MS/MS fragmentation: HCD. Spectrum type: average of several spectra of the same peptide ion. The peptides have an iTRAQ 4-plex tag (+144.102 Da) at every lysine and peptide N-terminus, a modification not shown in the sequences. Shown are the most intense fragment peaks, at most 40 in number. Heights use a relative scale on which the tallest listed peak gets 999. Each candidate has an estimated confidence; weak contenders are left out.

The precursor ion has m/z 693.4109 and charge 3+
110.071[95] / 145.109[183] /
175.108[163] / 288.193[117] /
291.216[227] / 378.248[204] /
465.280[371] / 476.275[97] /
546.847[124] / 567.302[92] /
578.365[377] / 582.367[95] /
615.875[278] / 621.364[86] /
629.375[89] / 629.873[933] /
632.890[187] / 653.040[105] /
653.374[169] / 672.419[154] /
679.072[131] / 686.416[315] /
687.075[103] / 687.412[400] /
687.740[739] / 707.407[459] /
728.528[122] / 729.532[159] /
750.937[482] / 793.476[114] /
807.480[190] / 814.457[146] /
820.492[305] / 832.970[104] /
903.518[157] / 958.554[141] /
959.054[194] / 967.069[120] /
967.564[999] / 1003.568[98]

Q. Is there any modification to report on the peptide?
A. No modifications to list.

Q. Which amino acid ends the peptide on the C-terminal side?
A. The residue is lysine (K).

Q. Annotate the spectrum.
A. 291.216 (y1) | 378.248 (y2) | 465.280 (y3) | 578.365 (y4) | 707.407 (y5) | 820.492 (y6) | 546.847 (y7++) | 582.367 (y8++) | 632.890 (y9++) | 832.970 (y13++) | 814.457 (b6) | 629.873 (b9++) | 686.416 (b10++) | 750.937 (b11++) | 807.480 (b12++) | 621.364 (b9-NH3++) | 687.412 (prec-H2O+++) | 687.740 (prec-NH3+++) | 145.109 (cleaved tag)

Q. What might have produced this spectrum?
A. LREAAETAKIELSSK
Certainty: near certain
Alternative assignments: n/a

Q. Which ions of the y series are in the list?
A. y1, y2, y3, y4, y5, y6, y7, y8, y9 and y13.